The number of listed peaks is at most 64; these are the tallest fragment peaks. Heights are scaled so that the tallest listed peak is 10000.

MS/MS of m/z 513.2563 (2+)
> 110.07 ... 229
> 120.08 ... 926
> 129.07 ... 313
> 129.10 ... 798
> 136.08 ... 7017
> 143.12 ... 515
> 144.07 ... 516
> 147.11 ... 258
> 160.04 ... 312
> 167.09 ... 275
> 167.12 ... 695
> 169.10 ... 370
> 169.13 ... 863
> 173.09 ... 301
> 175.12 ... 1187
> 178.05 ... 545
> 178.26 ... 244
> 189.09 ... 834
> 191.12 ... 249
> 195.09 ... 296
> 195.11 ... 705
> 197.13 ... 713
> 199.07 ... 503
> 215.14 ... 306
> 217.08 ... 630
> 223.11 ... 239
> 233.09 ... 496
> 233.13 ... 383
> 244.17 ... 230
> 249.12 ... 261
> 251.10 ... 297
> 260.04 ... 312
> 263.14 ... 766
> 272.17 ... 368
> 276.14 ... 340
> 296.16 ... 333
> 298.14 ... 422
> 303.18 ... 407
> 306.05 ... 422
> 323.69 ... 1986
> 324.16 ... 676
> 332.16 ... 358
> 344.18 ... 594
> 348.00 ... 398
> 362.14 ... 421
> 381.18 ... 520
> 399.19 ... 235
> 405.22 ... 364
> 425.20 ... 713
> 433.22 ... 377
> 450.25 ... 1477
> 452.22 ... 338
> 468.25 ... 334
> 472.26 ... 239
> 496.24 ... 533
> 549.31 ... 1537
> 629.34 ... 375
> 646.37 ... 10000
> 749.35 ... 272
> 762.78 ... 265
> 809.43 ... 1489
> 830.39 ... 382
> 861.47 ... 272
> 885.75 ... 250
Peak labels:
- 120.08: immonium F
- 136.08: immonium Y
- 169.13: internal PV-CO
- 175.12: y(1)
- 189.09: a(2)
- 197.13: internal PV
- 199.07: b(2)-H2O
- 217.08: b(2)
- 276.14: internal FQ
- 303.18: y(2)
- 323.69: y(5)++
- 362.14: b(3)-H2O
- 405.22: y(6)++
- 433.22: y(3)-NH3
- 450.25: y(3)
- 549.31: y(4)
- 629.34: y(5)-NH3
- 646.37: y(5)
- 809.43: y(6)
Possible peptides: {"DTYPVFQR": 0.99}
PTMs: none | Error: +0.2 ppm | Backbone bonds with an ion: 6 of 7 | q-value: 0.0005 | Protein's organism: Mus musculus | Observed mass: 1024.498 Da | Order not shown by the fragments: D1-T2

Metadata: Taxon: Mus musculus. Sample details: strain: EGFP-SSC cell line; material: spermatogonial stem cell lysate; treatment: H3K9me2 peptide bait; time: 48 h differentiation co-culture; extract: biotin-streptavidin peptide pull-down, on-bead digest. The proteins had been digested by trypsin. Which instrument? Orbitrap Fusion Lumos. The software merged each recognised isotope cluster into one peak at charge 1.